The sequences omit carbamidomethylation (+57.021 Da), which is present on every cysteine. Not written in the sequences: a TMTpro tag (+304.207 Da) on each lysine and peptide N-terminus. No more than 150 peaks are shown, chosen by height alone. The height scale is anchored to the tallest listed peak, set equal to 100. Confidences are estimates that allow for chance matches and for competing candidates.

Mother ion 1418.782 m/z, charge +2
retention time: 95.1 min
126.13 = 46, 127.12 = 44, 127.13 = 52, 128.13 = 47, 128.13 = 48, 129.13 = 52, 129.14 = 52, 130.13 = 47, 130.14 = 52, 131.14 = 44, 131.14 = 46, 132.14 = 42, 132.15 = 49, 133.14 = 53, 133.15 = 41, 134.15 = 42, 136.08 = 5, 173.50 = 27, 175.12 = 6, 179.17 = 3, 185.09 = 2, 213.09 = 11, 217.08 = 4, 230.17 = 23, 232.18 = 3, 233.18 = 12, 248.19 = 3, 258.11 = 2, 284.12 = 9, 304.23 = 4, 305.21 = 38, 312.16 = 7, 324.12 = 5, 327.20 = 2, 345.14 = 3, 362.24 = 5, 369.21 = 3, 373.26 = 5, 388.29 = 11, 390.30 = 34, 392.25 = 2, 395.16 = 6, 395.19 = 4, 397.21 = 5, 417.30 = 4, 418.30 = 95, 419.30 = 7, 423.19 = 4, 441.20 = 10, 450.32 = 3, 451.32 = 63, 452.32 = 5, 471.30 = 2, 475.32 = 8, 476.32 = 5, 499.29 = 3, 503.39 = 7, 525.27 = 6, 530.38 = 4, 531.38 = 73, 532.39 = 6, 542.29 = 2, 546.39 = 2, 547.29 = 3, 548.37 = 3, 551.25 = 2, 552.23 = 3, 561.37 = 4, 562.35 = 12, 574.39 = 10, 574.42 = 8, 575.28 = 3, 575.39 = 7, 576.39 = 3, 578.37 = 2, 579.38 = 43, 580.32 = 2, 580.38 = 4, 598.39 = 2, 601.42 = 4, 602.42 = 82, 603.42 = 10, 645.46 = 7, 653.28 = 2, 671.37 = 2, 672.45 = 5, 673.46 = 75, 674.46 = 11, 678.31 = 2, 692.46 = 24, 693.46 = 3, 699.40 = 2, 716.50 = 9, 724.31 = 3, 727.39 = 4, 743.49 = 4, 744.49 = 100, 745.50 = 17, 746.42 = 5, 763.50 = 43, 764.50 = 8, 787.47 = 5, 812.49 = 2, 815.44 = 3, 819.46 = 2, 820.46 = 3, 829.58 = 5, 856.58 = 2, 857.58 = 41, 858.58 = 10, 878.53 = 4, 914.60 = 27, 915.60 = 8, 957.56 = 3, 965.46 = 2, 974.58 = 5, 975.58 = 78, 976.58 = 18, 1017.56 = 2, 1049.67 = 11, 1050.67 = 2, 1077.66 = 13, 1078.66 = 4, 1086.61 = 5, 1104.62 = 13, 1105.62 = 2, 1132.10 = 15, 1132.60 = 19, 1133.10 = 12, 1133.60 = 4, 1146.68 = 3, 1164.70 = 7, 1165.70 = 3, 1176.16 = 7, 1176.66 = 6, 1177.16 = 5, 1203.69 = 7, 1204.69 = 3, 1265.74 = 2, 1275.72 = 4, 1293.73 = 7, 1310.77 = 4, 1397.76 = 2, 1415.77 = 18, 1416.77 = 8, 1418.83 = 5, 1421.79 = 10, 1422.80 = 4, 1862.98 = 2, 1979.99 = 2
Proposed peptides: {"LLAAALGYSEQPDVEPDALQK": "99%"}
Modified residues: only the fixed ones | Molecular formula: C115[13C]14H208N26[15N]4O40 | Matched intensity: 85% | From protein: DIS3-like exonuclease 2 (Dis3l2, A0A0G2K6W6) | Neutral mass: 2835.549 Da | Order taken from the database: P12-D13
Peak annotations: reporter = 126.13; reporter = 127.12; reporter = 127.13; reporter = 128.13; reporter = 128.13; reporter = 129.13; reporter = 129.14; reporter = 130.13; reporter = 130.14; reporter = 131.14; reporter = 131.14; reporter = 132.14; reporter = 132.15; reporter = 133.14; reporter = 133.15; reporter = 134.15; Imm-Y = 136.08; int(PD-CO) = 185.09; int(PD) = 213.09; int(SE) = 217.08; int(EQ) = 258.11; int(PDA) = 284.12; whole tag = 305.21; int(PDV) = 312.16; int(LAAA) = 327.20; int(SEQ) = 345.14; a1 = 390.30; int(PDAL) = 397.21; b1 = 418.30; b1 iso1 = 419.30; int(PDVE) = 441.20; y1 = 451.32; y1 iso1 = 452.32; a2 = 503.39; int(PDALQ) = 525.27; b2 = 531.38; b2 iso1 = 532.39; y2-H2O = 561.37; y2-NH3 = 562.35; a3 = 574.42; y2 = 579.38; y2 iso1 = 580.38; b3 = 602.42; b3 iso1 = 603.42; a4 = 645.46; int(PDVEPD) = 653.28; b4 = 673.46; b4 iso1 = 674.46; y3 = 692.46; y3 iso1 = 693.46; a5 = 716.50; b5 = 744.49; b5 iso1 = 745.50; y4 = 763.50; y4 iso1 = 764.50; a6 = 829.58; b6 = 857.58; b6 iso1 = 858.58; y5 = 878.53; b7 = 914.60; b7 iso1 = 915.60; y6-H2O = 957.56; y6 = 975.58; y6 iso1 = 976.58; a8 = 1049.67; a8 iso1 = 1050.67; b8 = 1077.66; b8 iso1 = 1078.66; y7-H2O = 1086.61; y7 = 1104.62; y7 iso1 = 1105.62; b9-H2O = 1146.68; b9 = 1164.70; b9 iso1 = 1165.70; y8 = 1203.69; y8 iso1 = 1204.69; a10 = 1265.74; b10-H2O = 1275.72; b10 = 1293.73; y10-H2O = 1397.76; y10 = 1415.77; y10 iso1 = 1416.77; b11 = 1421.79; b11 iso1 = 1422.80; y15 = 1979.99

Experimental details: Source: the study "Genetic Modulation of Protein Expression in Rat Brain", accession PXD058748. Taxonomy: Rattus norvegicus. Sample conditions: material: whole brain. The peptides come from proteins digested with trypsin. Acquired on Orbitrap Fusion with HCD.